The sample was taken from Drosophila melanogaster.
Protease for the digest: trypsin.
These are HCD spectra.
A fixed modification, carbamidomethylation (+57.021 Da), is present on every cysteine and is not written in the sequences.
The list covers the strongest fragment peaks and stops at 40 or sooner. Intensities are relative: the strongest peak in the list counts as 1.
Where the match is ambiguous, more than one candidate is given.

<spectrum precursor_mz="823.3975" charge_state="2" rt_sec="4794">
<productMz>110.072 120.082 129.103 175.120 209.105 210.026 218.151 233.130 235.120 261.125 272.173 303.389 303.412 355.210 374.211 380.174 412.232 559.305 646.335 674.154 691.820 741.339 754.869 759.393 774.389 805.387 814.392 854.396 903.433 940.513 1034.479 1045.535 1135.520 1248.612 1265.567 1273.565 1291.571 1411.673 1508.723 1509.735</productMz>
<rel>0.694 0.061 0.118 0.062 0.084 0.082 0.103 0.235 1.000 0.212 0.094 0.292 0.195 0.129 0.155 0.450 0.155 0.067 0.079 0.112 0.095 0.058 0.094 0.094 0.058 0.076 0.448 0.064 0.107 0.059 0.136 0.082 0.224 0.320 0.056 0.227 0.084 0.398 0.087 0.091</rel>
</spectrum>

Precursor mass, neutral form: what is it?
Using (m/z − 1.00728) × 2, the mass is 1644.780 Da.

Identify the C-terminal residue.
Lysine, written K.

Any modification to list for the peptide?
No, none to report.

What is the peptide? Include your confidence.
HPYLTMEQSFGHAK (very high)

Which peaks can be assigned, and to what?
y2 at 218.151; y3 at 355.210; y4 at 412.232; y5 at 559.305; y6 at 646.335; y7 at 774.389; y8 at 903.433; y9 at 1034.479; y10 at 1135.520; y11 at 1248.612; y12 at 1411.673; y13 at 1508.723; y13++ at 754.869; b2 at 235.120; b11 at 1291.571; y1-H2O at 129.103; b3-H2O at 380.174; b7-H2O at 854.396; b11-H2O at 1273.565; b13-H2O++ at 741.339; p-H2O++ at 814.392; int HA at 209.105; int PY-CO at 233.130; int PY at 261.125; int PYL at 374.211; immonium H at 110.072; immonium F at 120.082; y13 isotope at 1509.735

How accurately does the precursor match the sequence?
From the calculated m/z, 823.3932, an error of +5.2 ppm follows.

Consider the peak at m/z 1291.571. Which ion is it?
m/z 1291.571 is labelled b11, which refers to the first 11 residues (HPYLTMEQSFG), charge 1+.

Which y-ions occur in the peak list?
y2, y3, y4, y5, y6, y7, y8, y9, y10, y11, y12 and y13.